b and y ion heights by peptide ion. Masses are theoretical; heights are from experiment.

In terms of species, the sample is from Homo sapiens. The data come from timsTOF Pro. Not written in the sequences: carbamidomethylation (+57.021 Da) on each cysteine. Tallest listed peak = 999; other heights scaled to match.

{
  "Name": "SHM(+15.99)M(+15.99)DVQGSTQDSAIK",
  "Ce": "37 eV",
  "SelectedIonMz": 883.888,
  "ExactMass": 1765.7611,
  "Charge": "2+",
  "peak_list": [[260.197, 999, "y2"], [918.344, 722, "b8"], [225.098, 606, "b2"], [906.453, 438, "y9"], [372.134, 419, "b3"], [849.431, 380, "y8"], [533.293, 354, "y5"], [1034.511, 271, "y10"], [519.169, 232, "b4"], [861.323, 122, "b7"]]
}

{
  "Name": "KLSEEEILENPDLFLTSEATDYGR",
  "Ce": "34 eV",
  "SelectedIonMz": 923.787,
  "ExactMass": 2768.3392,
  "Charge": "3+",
  "peak_list": [[829.420, 999, "b14(2+)"], [699.343, 974, "b12(2+)"], [999.438, 931, "y9"], [510.231, 885, "y4"], [898.390, 797, "y8"], [611.278, 746, "y5"], [811.358, 653, "y7"], [792.881, 645, "y14(2+)"], [682.315, 488, "y6"], [755.885, 450, "b13(2+)"], [593.304, 422, "b10(2+)"], [630.299, 420, "y11(2+)"], [232.140, 395, "y2"], [1185.600, 324, "b10"], [885.962, 316, "b15(2+)"], [536.282, 311, "b9(2+)"], [1044.523, 293, "b18(2+)"], [970.965, 271, "y17(2+)"], [395.204, 268, "y3"], [849.902, 248, "y15(2+)"], [1188.079, 240, "b21(2+)"], [1080.041, 235, "b19(2+)"], [936.485, 233, "b16(2+)"], [1027.507, 230, "y18(2+)"], [471.761, 228, "b8(2+)"], [829.430, 228, "b7"], [914.423, 228, "y16(2+)"], [1071.557, 228, "b9"], [1112.522, 228, "y10"], [449.699, 225, "y8(2+)"], [716.346, 225, "b6"], [458.261, 210, "b4"], [406.183, 190, "y7(2+)"], [556.765, 190, "y10(2+)"], [980.002, 187, "b17(2+)"], [500.223, 159, "y9(2+)"], [587.304, 154, "b5"], [1156.550, 142, "y20(2+)"], [686.841, 131, "y12(2+)"], [1221.071, 131, "y21(2+)"], [1259.590, 129, "y11"], [1269.610, 126, "b22(2+)"], [942.514, 121, "b8"], [1397.679, 119, "b12"], [1130.565, 56, "b20(2+)"], [1510.764, 46, "b13"]]
}

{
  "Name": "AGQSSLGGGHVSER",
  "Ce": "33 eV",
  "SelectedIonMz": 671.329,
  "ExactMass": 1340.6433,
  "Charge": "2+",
  "peak_list": [[490.262, 999, "y4"], [1085.533, 923, "y11"], [544.273, 869, "b6"], [431.188, 836, "b5"], [798.385, 825, "y8"], [741.364, 662, "y7"], [911.469, 662, "y9"], [1038.496, 652, "b12"], [998.501, 543, "y10"], [951.464, 141, "b11"]]
}

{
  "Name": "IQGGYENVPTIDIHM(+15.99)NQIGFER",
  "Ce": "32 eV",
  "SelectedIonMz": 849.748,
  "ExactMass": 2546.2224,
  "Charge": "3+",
  "peak_list": [[630.811, 999, "y10(2+)"], [861.410, 986, "b8"], [843.917, 966, "y14(2+)"], [1014.994, 932, "y17(2+)"], [648.299, 913, "b6"], [899.925, 726, "b16(2+)"], [893.451, 719, "y15(2+)"], [299.171, 693, "b3"], [762.342, 673, "b7"], [574.269, 619, "y9(2+)"], [950.473, 619, "y16(2+)"], [769.386, 606, "b14(2+)"], [1172.595, 573, "b11"], [508.251, 539, "y4"], [1153.547, 506, "y20(2+)"], [1217.576, 446, "y21(2+)"], [242.150, 406, "b2"], [356.193, 346, "b4"], [863.437, 220, "y7"], [1375.642, 73, "y11"], [1147.531, 67, "y9"]]
}

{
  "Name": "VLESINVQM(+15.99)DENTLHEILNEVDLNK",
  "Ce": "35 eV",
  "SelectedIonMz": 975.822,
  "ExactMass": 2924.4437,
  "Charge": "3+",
  "peak_list": [[489.267, 999, "y4"], [1105.044, 620, "b19(2+)"], [1086.018, 569, "y18(2+)"], [1186.631, 489, "y10"], [542.318, 481, "b5"], [1357.153, 481, "y23(2+)"], [429.234, 423, "b4"], [944.505, 372, "y8"], [755.430, 365, "b7"], [1192.574, 335, "y20(2+)"], [883.488, 321, "b8"]]
}

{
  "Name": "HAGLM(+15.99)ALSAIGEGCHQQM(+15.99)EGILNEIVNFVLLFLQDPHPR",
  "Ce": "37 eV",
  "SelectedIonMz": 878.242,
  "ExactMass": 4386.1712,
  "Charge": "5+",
  "peak_list": [[506.283, 999, "y4"], [868.435, 893, "b9"], [399.202, 827, "b8(2+)"], [597.281, 720, "b6"], [749.369, 601, "y6"], [1112.501, 582, "b21(2+)"], [969.036, 523, "y16(2+)"], [409.231, 507, "y3"], [618.348, 498, "y10(2+)"], [505.264, 463, "y8(2+)"], [825.380, 432, "b16(2+)"], [584.295, 429, "b12(2+)"], [266.125, 420, "b3"], [355.686, 404, "b7(2+)"], [526.244, 398, "b5"], [263.626, 395, "b5(2+)"], [379.209, 366, "b4"], [741.417, 357, "y12(2+)"], [847.972, 338, "y14(2+)"], [962.927, 335, "b18(2+)"], [1027.448, 329, "b19(2+)"], [1082.599, 329, "y18(2+)"], [1055.959, 320, "b20(2+)"], [1026.057, 310, "y17(2+)"], [1122.605, 310, "y9"], [519.774, 307, "b11(2+)"], [1009.521, 304, "y8"], [272.172, 291, "y2"], [889.409, 291, "b17(2+)"], [904.515, 266, "y15(2+)"], [491.263, 263, "b10(2+)"], [761.350, 257, "b15(2+)"], [862.453, 229, "y7"], [667.883, 225, "y11(2+)"], [798.438, 207, "y13(2+)"], [797.397, 182, "b8"], [981.519, 160, "b10"], [621.310, 122, "y5"], [710.365, 85, "b7"], [1235.690, 75, "y10"]]
}

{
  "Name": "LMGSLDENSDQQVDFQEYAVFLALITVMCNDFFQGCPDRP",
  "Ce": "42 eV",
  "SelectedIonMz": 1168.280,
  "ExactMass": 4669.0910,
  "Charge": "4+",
  "peak_list": [[701.304, 999, "y6"], [484.251, 588, "y4"], [947.414, 564, "b9"], [617.296, 475, "b6"], [1417.626, 467, "b13"], [644.282, 427, "y5"], [976.431, 427, "y8"], [415.185, 282, "y7(2+)"]]
}

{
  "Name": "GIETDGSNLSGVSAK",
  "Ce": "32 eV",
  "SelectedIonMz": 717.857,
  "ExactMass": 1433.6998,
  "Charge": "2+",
  "peak_list": [[661.388, 999, "y7"], [660.284, 929, "b7"], [548.304, 882, "y6"], [461.272, 851, "y5"], [401.203, 663, "b4"], [404.250, 656, "y4"], [1130.532, 632, "b12"], [862.463, 562, "y9"], [774.326, 500, "b8"], [919.484, 390, "y10"], [1264.602, 367, "y13"], [1034.511, 336, "y11"], [1135.559, 156, "y12"], [775.431, 101, "y8"], [974.443, 70, "b10"]]
}

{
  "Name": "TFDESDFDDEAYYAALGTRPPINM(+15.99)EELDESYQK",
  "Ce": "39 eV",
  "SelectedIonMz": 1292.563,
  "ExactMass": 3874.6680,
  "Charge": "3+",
  "peak_list": [[493.193, 999, "b4"], [1287.541, 747, "y10"], [932.941, 555, "y15(2+)"], [1401.584, 503, "y11"], [695.252, 451, "b6"], [854.890, 363, "y14(2+)"], [1139.555, 252, "y20(2+)"]]
}

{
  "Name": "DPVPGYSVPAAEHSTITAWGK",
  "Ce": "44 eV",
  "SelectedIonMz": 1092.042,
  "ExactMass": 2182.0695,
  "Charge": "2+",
  "peak_list": [[461.251, 999, "y4"], [562.298, 899, "y5"], [312.155, 674, "b3"], [1368.691, 438, "y13"], [815.393, 367, "b8"]]
}

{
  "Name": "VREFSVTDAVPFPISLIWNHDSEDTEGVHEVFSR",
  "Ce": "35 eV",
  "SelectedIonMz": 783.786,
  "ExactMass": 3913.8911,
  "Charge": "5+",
  "peak_list": [[467.735, 999, "b8(2+)"], [774.389, 577, "y6"], [552.788, 527, "b10(2+)"], [934.463, 502, "b8"], [718.388, 422, "b6"], [1104.568, 366, "b10"], [619.320, 341, "b5"], [1005.500, 341, "b9"]]
}

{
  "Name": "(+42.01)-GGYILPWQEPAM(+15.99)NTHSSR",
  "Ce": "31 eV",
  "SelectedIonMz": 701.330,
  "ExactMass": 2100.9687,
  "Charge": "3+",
  "peak_list": [[486.242, 999, "y4"], [778.849, 766, "y13(2+)"], [573.254, 669, "y10(2+)"], [508.733, 623, "y9(2+)"], [643.345, 573, "b6"], [701.333, 436, "y6"], [973.465, 375, "y16(2+)"], [730.323, 294, "y12(2+)"], [1016.458, 279, "y9"]]
}